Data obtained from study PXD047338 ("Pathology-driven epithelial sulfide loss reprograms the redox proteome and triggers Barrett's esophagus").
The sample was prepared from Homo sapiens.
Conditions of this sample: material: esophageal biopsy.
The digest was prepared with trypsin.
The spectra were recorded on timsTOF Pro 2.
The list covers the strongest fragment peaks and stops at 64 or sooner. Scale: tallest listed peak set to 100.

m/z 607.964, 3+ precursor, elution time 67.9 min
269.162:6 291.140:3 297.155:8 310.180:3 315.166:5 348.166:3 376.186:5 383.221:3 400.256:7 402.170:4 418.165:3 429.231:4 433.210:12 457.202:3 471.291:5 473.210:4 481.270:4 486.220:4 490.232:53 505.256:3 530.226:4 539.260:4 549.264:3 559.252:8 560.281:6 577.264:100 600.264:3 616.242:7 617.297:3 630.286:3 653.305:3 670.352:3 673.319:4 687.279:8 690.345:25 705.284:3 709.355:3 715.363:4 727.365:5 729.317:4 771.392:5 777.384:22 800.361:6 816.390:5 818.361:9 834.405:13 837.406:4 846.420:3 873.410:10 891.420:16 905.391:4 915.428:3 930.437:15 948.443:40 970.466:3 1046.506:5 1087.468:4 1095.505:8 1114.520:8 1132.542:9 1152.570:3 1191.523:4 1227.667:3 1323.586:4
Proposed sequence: GGSLLAGGGGFGGGSLSGGGGSR 99%
Bond coverage: 13 of 22; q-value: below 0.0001; From protein: Keratin, type I cytoskeletal 15 (KRT15, P19012); Protein positions: 20-42
Peak labels: 297.155 b4-H2O | 315.166 b4 | 376.186 y4 | 433.210 y5 | 473.210 y6-NH3 | 481.270 b6-H2O | 490.232 y6 | 539.260 y13-H2O²⁺ | 559.252 y7-H2O | 577.264 y7 | 653.305 y17-H2O²⁺ | 670.352 b9 | 673.319 y8-NH3 | 690.345 y8 | 709.355 b10-H2O | 727.365 b10 | 777.384 y9 | 816.390 y10-H2O | 834.405 y10 | 873.410 y11-H2O | 891.420 y11 | 930.437 y12-H2O | 948.443 y12 | 970.466 b13-H2O | 1095.505 y13 | 1114.520 b15-H2O | 1132.542 b15 | 1191.523 y15-H2O | 1323.586 y17